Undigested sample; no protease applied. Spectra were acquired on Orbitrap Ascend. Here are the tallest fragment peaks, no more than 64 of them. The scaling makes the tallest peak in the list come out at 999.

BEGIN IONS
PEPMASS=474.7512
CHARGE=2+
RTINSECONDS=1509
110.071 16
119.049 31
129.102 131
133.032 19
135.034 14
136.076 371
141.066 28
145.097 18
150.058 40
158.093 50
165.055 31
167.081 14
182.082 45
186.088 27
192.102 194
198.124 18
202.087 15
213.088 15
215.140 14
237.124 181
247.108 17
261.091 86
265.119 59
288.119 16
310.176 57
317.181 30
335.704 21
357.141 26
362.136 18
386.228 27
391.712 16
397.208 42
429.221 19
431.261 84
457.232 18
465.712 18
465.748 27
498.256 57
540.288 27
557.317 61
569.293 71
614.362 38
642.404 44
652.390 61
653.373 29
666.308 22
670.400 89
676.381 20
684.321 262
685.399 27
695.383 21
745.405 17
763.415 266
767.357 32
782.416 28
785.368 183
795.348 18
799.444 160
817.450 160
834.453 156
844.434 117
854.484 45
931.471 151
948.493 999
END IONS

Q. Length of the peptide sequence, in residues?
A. 8 residues in total.

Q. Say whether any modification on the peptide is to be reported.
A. No.

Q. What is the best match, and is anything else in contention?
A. NASRKLEM
Est. probability: 99%
Close rivals: -

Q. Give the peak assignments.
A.
y1+ 150.058
y5+ 676.381
y6+ 763.415
y7+ 834.453
b2+ 186.088
b4+ 429.221
b5+ 557.317
b6+ 670.400
b6++ 335.704
b7+ 799.444
y2-H2O+ 261.091
y6-H2O+ 745.405
b5-NH3+ 540.288
b6-H2O+ 652.390
b6-NH3+ 653.373
b7-NH3+ 782.416
b7-NH3++ 391.712
a2+ 158.093
a6+ 642.404
precursor-H2O++ 465.748
precursor+ 948.493
Another precursor seems to contribute: YTDATSKY, charge 2, m/z 474.72; its peaks: y1+ 182.082, b2+ 265.119, y2+ 310.176, y3+ 397.208, y4+ 498.256, y5+ 569.293, y6+ 684.321, b7+ 767.357, y7+ 785.368